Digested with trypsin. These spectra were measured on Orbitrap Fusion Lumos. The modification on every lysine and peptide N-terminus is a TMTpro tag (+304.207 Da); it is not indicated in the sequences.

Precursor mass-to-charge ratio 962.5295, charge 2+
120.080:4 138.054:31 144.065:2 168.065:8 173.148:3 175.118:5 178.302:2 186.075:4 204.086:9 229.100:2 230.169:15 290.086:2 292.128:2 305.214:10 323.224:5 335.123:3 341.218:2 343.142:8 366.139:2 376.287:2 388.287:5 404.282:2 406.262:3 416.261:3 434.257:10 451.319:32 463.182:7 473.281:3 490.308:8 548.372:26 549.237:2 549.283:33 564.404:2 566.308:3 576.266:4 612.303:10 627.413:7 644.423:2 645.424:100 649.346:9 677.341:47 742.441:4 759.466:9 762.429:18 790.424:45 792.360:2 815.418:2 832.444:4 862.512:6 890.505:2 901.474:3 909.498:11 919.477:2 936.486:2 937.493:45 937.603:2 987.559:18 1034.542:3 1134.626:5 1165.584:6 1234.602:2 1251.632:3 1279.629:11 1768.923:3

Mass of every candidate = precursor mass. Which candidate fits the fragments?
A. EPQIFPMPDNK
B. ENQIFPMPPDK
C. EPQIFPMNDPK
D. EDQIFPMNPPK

Which one? D, EDQIFPMNPPK. Number of matched b and y ions: 2 for A, 2 for B, 3 for C and 15 for D.

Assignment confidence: 99%
Fragment ions:
Imm-F 120.080
int. PM 229.100
intact tag 305.214
int. PMN 343.142
a1 406.262
b1 434.257
y1 451.319
y2 548.372
b2 549.283
y3-H2O 627.413
y3 645.424
a3 649.346
b3 677.341
y4-NH3 742.441
y4 759.466
a4 762.429
b4 790.424
y5 890.505
a5 909.498
b5-H2O 919.477
b5 937.493
y6 987.559
b6 1034.542
y7 1134.626
b7 1165.584
a8 1251.632
b8 1279.629